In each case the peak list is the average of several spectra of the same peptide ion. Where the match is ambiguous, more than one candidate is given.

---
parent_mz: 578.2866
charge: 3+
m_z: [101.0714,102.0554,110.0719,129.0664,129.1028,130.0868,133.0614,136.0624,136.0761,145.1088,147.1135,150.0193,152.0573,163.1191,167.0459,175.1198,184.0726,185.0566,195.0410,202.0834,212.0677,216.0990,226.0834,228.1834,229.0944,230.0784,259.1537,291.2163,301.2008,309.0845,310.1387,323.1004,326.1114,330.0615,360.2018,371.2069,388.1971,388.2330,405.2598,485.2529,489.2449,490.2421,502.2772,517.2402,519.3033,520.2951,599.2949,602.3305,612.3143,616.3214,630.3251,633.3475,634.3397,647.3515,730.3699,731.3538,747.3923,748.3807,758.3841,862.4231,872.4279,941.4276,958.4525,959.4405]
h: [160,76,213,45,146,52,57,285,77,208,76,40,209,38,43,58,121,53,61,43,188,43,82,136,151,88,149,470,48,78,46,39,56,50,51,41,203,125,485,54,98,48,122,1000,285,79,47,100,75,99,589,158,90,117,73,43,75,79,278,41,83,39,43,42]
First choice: [iTRAQ4plex]-NEELQNNNNNNK[iTRAQ4plex] (confident, 99%)
Calculated mass: 1731.8380 Da
Source protein: Proline--tRNA ligase (proRS, Q8I5R7)
Species: Plasmodium falciparum
Peaks accounted for:
y1: 291.22
y2: 405.26
y3: 519.30
y4: 633.35
y5: 747.39
b1: 259.15
b2: 388.20
b3: 517.24
b4: 630.33
b5: 758.38
b6: 872.43
y2-17: 388.23
y3-17: 502.28
y4-17: 616.32
y5-17: 730.37
y7-17: 958.45
b4-18: 612.31
a2: 360.20
a3: 489.24
a4: 602.33
int(NN): 229.09
Q immonium: 101.07
E immonium: 102.06
cleaved tag: 145.11
a3+i: 490.24
y4+i: 634.34
y7-17+i: 959.44

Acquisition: Sample from Plasmodium falciparum. The fragments were produced by HCD.